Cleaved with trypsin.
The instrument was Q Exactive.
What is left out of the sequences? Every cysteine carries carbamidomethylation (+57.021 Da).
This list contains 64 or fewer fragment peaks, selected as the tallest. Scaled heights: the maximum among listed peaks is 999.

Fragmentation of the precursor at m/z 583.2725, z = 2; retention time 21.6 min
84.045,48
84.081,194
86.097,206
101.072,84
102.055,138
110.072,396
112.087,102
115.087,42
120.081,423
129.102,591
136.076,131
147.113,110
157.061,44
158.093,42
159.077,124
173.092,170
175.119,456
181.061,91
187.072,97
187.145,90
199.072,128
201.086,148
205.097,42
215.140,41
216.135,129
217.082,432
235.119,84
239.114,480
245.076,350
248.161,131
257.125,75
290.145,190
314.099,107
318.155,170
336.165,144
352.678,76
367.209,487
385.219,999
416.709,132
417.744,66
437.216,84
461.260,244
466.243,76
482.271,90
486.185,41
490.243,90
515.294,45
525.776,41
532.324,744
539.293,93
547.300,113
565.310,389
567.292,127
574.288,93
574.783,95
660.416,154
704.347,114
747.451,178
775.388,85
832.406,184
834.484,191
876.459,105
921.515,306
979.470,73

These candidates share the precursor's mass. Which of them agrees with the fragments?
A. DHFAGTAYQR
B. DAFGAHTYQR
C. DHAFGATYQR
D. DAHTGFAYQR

DAFGAHTYQR, option B. Matched b and y ions stand at 2 for A, 11 for B, 3 for C and 5 for D.

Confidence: 99%
Interpreted peaks: 175.12 is y1, 120.08 is imm(F), 110.07 is imm(H), 832.41 is y7, 416.71 is y7²⁺, 136.08 is imm(Y), 567.29 is y4, 159.08 is a2, 704.35 is y5, 112.09 is imm(R-NH3), 187.07 is b2, 490.24 is y8²⁺, 775.39 is y6, 101.07 is imm(Q), 466.24 is y3, 352.68 is y5²⁺, 979.47 is y8, 84.05 is imm(Q-NH3), 158.09 is y1-NH3